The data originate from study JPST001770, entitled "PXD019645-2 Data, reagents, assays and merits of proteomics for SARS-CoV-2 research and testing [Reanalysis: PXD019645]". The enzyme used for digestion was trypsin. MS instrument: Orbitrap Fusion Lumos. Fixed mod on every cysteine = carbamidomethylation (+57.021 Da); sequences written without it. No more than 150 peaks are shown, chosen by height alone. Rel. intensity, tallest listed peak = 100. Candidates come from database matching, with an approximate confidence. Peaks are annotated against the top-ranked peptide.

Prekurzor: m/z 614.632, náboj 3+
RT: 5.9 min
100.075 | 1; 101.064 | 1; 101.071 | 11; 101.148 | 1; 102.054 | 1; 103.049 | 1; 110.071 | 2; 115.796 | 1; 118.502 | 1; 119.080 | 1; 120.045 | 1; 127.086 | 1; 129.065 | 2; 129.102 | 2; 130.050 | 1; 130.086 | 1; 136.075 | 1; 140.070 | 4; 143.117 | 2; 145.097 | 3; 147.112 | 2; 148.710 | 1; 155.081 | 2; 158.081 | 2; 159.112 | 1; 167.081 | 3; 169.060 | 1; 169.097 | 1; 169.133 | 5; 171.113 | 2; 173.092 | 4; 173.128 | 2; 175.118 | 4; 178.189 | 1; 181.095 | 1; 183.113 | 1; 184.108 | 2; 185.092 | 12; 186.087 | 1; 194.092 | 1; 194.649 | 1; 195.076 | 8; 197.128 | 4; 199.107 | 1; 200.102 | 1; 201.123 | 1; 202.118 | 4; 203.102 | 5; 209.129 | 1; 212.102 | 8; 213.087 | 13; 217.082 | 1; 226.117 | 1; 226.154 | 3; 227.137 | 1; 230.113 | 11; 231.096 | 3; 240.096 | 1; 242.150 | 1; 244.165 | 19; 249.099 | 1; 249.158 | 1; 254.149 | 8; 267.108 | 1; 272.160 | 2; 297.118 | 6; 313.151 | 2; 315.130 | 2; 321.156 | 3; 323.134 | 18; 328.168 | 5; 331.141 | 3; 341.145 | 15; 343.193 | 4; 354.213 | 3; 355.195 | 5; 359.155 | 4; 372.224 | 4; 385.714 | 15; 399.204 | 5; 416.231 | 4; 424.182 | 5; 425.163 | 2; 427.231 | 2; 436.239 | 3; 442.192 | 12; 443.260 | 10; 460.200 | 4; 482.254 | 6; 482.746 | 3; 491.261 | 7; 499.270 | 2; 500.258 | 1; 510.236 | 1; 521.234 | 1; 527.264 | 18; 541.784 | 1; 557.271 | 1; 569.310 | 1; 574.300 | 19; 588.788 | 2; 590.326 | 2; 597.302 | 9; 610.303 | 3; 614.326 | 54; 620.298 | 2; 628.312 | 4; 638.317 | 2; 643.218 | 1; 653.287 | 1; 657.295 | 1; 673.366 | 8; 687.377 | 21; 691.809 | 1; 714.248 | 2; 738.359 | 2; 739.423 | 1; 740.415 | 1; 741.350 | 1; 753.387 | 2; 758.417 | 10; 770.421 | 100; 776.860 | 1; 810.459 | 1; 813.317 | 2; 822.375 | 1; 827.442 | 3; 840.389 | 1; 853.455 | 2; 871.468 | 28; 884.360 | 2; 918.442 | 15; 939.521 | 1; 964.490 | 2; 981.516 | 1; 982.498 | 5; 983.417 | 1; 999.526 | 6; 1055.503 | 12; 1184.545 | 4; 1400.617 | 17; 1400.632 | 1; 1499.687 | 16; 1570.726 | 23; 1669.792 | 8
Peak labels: 175.118 = y1 +R, 590.326 = y6, 687.377 = y7 +P, 758.417 = y8 +A, 918.442 = y9 +C, 1055.503 = y10 +H, 1184.545 = y11 +E, 657.295 = y12^2 +E, 1400.617 = y13 +S, 1499.687 = y14 +V, 1570.726 = y15 +A, 1669.792 = y16 +V, 557.271 = y16^3, 173.092 = b2 +AT, 272.160 = b3 +V, 343.193 = b4 +A, 691.809 = y13-H2O^2, 776.860 = y15-H2O^2, 155.081 = b2-H2O, 254.149 = b3-H2O, 145.097 = a2, 244.165 = a3, 212.102 = int. GAT-H2O, 226.117 = int. APG, 230.113 = int. GAT, 102.054 = immonium E, 110.071 = immonium H
Match: ATVAVSEEHCAPGATSVR
Confidence in the match: 99%
Matched intensity: 26% | Cleavages seen: 12 of 17 | Order not shown by the fragments: A1-T2, G13-V17